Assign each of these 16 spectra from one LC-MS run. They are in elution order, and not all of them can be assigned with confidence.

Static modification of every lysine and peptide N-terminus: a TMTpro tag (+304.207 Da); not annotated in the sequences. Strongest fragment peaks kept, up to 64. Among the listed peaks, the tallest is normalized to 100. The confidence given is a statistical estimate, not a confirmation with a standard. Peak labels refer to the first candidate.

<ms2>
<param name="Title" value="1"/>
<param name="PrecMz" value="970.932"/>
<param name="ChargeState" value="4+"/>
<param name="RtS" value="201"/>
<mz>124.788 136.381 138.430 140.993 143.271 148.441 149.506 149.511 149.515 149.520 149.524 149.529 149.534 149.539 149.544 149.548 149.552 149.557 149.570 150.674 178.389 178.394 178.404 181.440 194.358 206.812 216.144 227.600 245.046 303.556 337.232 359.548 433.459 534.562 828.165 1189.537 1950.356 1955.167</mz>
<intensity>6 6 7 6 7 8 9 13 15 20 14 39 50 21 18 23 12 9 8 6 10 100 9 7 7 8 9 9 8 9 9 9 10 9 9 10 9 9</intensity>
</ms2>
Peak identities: nothing assigned
Leading candidate: not identified

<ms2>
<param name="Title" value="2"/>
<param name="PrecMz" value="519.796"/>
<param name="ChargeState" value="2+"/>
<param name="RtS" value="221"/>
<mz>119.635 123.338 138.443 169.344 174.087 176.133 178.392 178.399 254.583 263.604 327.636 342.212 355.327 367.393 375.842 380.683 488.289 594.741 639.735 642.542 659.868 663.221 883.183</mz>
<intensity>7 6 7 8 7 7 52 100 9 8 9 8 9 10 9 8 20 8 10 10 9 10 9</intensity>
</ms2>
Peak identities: nothing assigned
Leading candidate: no peptide assigned

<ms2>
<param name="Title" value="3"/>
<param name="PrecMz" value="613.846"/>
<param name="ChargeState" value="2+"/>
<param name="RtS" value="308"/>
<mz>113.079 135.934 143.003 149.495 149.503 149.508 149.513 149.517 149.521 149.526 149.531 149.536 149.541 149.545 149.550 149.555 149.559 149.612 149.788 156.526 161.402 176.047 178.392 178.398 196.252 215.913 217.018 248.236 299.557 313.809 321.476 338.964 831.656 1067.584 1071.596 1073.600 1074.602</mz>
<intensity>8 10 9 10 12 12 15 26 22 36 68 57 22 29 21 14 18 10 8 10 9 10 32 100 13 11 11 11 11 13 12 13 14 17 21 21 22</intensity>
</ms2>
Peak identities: nothing assigned
Leading candidate: no peptide assigned

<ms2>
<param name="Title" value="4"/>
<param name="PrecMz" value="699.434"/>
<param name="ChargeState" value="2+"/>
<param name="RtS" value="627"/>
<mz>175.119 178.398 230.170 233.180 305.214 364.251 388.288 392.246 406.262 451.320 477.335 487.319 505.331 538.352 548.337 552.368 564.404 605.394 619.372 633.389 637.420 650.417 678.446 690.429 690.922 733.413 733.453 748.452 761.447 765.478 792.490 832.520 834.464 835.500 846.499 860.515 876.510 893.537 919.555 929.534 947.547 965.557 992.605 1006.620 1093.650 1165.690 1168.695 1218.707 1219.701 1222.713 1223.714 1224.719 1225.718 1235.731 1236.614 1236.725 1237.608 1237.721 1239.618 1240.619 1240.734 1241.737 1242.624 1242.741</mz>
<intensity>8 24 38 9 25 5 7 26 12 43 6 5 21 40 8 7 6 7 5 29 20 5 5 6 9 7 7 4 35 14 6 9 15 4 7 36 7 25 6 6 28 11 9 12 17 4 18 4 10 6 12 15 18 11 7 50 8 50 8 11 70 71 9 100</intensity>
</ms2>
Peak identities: 451.320 y1 | 538.352 y2 | 637.420 y3 | 765.478 y4 | 893.537 y5 | 1006.620 y6 | 392.246 b1 | 505.331 b2 | 633.389 b3 | 761.447 b4 | 860.515 b5 | 947.547 b6 | 748.452 y4-NH3 | 876.510 y5-NH3 | 487.319 b2-H2O | 929.534 b6-H2O | 364.251 a1 | 477.335 a2 | 605.394 a3 | 733.453 a4 | 832.520 a5 | 919.555 a6 | 690.429 prec-H2O++ | 690.922 prec-NH3++ | 305.214 cleaved tag
Leading candidate: SLQQVSK [very likely]
PTMs: only the fixed ones | Chemical formula: C49[13C]14H110N12[15N]4O18 | Backbone bonds with an ion: 6 of 6 | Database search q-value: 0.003 | Stretches of unproven order: none

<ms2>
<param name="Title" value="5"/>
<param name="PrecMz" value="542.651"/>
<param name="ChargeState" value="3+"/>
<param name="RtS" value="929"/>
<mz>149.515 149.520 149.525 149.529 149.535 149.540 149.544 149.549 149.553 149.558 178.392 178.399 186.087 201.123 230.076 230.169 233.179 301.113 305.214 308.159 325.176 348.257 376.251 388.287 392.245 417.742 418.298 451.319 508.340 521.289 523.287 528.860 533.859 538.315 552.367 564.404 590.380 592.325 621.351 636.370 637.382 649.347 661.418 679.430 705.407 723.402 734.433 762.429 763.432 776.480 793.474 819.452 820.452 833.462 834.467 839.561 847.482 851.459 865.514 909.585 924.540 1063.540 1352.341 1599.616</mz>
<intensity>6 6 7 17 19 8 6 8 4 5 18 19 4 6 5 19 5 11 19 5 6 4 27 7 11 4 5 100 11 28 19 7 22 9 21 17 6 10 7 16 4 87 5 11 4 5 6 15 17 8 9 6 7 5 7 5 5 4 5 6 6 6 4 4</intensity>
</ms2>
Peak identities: 451.319 y1 | 564.404 y2 | 679.430 y3 | 793.474 y4 | 392.245 b1 | 521.289 b2 | 649.347 b3 | 762.429 b4 | 833.462 b5 | 661.418 y3-H2O | 847.482 y5-NH3 | 621.351 a3 | 734.433 a4 | 301.113 internal-AND | 305.214 cleaved tag
Leading candidate: SEQIANDIK [near certain]
PTMs: only the fixed ones | Chemical formula: C58[13C]14H122N14[15N]4O23 | Backbone bonds with an ion: 8 of 8 | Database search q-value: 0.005 | Stretches of unproven order: none

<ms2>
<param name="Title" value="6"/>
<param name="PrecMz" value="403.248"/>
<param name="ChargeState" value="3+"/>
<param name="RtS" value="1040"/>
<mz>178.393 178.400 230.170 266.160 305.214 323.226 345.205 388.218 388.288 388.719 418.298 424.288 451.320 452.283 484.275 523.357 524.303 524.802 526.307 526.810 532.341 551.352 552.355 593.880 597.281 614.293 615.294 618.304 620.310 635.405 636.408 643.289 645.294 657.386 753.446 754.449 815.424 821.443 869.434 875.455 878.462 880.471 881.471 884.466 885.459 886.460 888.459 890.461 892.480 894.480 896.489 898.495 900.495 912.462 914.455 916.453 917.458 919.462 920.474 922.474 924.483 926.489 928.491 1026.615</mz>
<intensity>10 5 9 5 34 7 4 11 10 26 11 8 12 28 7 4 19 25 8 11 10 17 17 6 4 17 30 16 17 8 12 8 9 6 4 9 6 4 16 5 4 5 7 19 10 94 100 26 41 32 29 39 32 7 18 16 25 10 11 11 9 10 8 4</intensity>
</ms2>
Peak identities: nothing assigned
Leading candidate: no confident match

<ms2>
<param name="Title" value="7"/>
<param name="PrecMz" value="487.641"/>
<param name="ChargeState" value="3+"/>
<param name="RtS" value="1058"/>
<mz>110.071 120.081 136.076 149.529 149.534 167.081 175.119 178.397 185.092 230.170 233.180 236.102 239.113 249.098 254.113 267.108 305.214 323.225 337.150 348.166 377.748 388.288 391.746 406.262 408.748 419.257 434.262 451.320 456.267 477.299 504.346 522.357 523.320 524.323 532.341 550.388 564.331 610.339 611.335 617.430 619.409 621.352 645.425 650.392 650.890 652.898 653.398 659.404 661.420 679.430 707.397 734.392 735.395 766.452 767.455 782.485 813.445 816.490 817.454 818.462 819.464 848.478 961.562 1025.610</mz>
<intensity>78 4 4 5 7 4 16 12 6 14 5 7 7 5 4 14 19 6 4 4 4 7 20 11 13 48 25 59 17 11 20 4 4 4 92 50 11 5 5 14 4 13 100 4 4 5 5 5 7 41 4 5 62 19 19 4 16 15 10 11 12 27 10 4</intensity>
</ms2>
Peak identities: 451.320 y1 | 550.388 y2 | 679.430 y3 | 816.490 y4 | 408.748 y4++ | 419.257 b1 | 532.341 b2 | 645.425 b3 | 782.485 b4 | 391.746 b4++ | 456.267 b5++ | 661.420 y3-H2O | 504.346 a2 | 617.430 a3 | 239.113 internal-HE-CO | 249.098 internal-HE-H2O | 267.108 internal-HE | 110.071 imm(H) | 305.214 cleaved tag
Leading candidate: NLLHEVK [very likely]
PTMs: only the fixed ones | Chemical formula: C54[13C]14H115N13[15N]4O17 | Backbone bonds with an ion: 6 of 6 | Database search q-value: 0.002 | Stretches of unproven order: none

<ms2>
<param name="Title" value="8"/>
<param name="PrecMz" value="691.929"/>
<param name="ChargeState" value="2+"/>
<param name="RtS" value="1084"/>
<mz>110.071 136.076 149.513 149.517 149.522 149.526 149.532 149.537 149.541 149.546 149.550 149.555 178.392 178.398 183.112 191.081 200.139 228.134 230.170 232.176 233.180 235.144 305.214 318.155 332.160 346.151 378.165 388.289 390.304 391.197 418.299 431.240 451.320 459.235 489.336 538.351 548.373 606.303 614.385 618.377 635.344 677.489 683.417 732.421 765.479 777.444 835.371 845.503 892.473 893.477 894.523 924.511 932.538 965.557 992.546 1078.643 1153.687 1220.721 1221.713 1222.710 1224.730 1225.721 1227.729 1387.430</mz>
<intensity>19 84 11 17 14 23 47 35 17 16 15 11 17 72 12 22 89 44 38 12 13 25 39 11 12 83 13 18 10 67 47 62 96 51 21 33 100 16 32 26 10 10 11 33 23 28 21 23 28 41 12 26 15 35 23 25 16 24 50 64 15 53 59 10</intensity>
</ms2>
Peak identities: 451.320 y1 | 538.351 y2 | 765.479 y4 | 894.523 y5 | 965.557 y6 | 418.299 b1 | 489.336 b2 | 618.377 b3 | 732.421 b4 | 845.503 b5 | 932.538 b6 | 390.304 a1 | 683.417 prec-NH3++ | 305.214 cleaved tag
Leading candidate: LAENLSK [very likely]
PTMs: only the fixed ones | Chemical formula: C49[13C]14H109N11[15N]4O18 | Backbone bonds with an ion: 6 of 6 | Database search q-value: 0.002 | Stretches of unproven order: none

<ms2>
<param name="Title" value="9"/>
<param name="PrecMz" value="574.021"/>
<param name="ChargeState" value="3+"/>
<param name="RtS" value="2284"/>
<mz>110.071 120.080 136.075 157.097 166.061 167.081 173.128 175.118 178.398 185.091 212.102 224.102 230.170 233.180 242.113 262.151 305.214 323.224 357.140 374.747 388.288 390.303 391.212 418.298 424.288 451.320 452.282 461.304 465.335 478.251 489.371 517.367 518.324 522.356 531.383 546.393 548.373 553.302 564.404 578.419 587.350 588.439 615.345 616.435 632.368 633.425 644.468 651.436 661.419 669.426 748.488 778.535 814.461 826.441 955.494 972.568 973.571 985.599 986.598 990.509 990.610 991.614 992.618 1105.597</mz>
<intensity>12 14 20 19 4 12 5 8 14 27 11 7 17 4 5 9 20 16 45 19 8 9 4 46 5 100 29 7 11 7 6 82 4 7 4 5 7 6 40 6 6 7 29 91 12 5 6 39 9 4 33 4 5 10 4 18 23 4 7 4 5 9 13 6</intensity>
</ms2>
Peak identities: 451.320 y1 | 564.404 y2 | 651.436 y3 | 748.488 y4 | 374.747 y4++ | 418.298 b1 | 517.367 b2 | 616.435 b3 | 972.568 b7 | 546.393 y2-H2O | 633.425 y3-H2O | 390.303 a1 | 489.371 a2 | 588.439 a3 | 157.097 internal-PS-CO | 167.081 internal-PS-H2O | 185.091 internal-PS | 224.102 internal-PSG-H2O | 242.113 internal-PSG | 357.140 internal-PSGD | 305.214 cleaved tag
Leading candidate: LVVPSGDPSLK [near certain]
PTMs: only the fixed ones | Chemical formula: C66[13C]14H136N14[15N]4O22 | Backbone bonds with an ion: 7 of 10 | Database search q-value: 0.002 | Stretches of unproven order: P4-D7

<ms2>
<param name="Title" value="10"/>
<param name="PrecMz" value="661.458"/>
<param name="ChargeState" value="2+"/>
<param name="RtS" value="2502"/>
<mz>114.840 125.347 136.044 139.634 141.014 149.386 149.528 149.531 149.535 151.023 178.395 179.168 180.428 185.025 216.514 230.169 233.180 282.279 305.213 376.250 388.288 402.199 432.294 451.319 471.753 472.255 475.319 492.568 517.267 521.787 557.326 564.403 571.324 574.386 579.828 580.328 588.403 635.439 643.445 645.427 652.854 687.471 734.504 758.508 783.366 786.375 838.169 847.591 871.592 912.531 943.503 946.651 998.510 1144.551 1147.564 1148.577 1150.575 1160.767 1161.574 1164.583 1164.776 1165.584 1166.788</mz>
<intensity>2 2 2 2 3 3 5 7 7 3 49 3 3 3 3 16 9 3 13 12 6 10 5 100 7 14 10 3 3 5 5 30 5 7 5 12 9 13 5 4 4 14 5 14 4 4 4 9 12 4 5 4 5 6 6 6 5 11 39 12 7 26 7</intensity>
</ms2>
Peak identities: 451.319 y1 | 564.403 y2 | 734.504 y4 | 847.591 y5 | 475.319 b2 | 588.403 b3 | 645.427 b4 | 758.508 b5 | 871.592 b6 | 305.213 cleaved tag
Leading candidate: VALGILK [toss-up]; AVLGILK [long shot]

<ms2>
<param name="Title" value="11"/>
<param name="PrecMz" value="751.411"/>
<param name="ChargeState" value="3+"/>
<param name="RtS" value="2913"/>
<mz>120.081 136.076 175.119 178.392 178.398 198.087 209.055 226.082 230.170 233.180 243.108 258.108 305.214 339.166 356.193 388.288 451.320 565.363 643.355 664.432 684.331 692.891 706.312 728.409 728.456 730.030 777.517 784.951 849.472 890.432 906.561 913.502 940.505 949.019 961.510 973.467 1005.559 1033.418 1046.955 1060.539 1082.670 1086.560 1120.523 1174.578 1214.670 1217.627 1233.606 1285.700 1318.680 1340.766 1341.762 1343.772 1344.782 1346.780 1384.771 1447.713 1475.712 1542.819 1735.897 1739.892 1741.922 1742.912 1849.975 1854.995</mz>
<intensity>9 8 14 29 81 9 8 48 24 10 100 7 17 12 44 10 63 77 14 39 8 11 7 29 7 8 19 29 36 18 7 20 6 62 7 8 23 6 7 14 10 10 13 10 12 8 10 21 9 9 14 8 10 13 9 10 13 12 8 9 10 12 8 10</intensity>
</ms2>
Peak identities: nothing assigned
Leading candidate: unknown

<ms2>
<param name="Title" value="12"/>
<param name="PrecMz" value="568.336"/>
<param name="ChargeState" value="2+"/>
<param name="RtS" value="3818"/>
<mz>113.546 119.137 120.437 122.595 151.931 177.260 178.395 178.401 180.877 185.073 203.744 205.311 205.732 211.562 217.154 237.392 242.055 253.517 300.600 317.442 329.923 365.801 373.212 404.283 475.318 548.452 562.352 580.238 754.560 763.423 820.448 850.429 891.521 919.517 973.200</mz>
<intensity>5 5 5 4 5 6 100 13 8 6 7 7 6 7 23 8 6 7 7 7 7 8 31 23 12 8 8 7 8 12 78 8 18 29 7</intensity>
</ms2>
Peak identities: 217.154 y2 | 404.283 b1 | 475.318 b2 | 562.352 b3 | 763.423 b5 | 820.448 b6 | 919.517 b7 | 891.521 a7
Leading candidate: VASNSGVVV [very likely]
PTMs: only the fixed ones | Chemical formula: C43[13C]7H87N11[15N]2O16 | Backbone bonds with an ion: 6 of 8 | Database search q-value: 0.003 | Stretches of unproven order: N4-S5

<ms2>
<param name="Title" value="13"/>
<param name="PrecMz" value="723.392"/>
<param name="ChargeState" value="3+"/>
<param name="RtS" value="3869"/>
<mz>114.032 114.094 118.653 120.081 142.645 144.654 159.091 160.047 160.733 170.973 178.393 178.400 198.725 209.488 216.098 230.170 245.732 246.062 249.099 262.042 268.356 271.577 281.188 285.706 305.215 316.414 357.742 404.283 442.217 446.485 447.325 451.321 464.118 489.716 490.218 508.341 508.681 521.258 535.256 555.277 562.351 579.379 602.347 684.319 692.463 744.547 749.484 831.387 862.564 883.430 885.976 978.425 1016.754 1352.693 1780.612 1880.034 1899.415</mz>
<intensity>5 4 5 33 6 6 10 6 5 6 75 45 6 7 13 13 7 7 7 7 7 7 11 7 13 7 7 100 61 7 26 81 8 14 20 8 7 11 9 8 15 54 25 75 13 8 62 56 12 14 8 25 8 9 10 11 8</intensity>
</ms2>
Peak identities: nothing assigned
Leading candidate: no confident match

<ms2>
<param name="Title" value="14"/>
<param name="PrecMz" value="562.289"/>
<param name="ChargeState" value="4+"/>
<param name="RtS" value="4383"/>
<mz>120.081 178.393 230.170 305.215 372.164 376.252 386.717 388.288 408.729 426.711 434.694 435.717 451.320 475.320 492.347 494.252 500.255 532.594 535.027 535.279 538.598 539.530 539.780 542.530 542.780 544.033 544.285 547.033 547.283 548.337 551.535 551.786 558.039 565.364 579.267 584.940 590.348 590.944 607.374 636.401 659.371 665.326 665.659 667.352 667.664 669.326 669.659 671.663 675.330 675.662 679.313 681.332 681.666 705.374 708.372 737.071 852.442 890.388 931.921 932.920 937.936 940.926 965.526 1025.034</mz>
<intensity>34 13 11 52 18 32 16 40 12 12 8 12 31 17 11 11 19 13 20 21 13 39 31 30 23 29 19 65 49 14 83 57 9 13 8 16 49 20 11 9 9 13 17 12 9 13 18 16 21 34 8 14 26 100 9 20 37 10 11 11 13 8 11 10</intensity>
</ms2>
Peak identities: nothing assigned
Leading candidate: no reliable match

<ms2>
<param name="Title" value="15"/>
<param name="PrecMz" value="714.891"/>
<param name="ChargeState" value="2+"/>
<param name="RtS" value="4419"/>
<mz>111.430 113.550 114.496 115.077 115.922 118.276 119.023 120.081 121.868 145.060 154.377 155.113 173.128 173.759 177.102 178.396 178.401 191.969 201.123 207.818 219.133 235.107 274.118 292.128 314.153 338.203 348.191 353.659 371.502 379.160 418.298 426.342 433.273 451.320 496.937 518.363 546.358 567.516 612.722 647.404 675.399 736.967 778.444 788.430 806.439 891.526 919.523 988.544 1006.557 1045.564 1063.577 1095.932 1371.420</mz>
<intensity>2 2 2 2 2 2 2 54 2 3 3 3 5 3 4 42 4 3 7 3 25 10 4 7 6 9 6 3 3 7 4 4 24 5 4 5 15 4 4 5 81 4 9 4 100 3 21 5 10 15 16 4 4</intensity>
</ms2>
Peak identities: 219.133 y2 | 433.273 b1 | 546.358 b2 | 675.399 b3 | 806.439 b4 | 919.523 b5 | 1006.557 b6 | 1063.577 b7 | 201.123 y2-H2O | 348.191 y3-H2O | 788.430 b4-H2O | 988.544 b6-H2O | 1045.564 b7-H2O | 518.363 a2 | 647.404 a3 | 778.444 a4 | 891.526 a5 | 145.060 internal-SG | 235.107 internal-FS | 274.118 internal-SGF-H2O | 292.128 internal-SGF | 379.160 internal-SGFS | 120.081 imm(F)
Leading candidate: QIEMISGFSL [near certain]
PTMs: only the fixed ones | Chemical formula: C58[13C]7H106N12[15N]2O19S | Backbone bonds with an ion: 8 of 9 | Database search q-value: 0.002 | Stretches of unproven order: S9-L10

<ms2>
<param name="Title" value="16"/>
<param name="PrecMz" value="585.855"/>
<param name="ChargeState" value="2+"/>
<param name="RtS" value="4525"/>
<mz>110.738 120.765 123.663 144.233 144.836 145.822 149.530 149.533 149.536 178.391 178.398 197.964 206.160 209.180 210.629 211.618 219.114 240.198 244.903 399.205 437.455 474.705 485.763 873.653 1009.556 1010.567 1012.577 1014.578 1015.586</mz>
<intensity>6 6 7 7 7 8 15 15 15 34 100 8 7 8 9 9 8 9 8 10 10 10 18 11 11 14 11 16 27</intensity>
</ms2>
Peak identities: nothing assigned
Leading candidate: unidentified

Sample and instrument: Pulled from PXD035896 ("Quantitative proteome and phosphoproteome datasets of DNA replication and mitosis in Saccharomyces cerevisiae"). Taxonomy: Saccharomyces cerevisiae. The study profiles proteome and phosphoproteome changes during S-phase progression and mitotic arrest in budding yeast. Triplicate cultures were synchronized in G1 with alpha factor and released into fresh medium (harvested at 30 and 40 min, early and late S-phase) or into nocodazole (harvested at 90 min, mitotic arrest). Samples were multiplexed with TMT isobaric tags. Conditions of this sample: strain: W303; material: cells; genotype: wild type; medium: YEPD (yeast extract, peptone, glucose); method: TMT isobaric labelling. The enzyme used for digestion was trypsin. Fragmentation by HCD.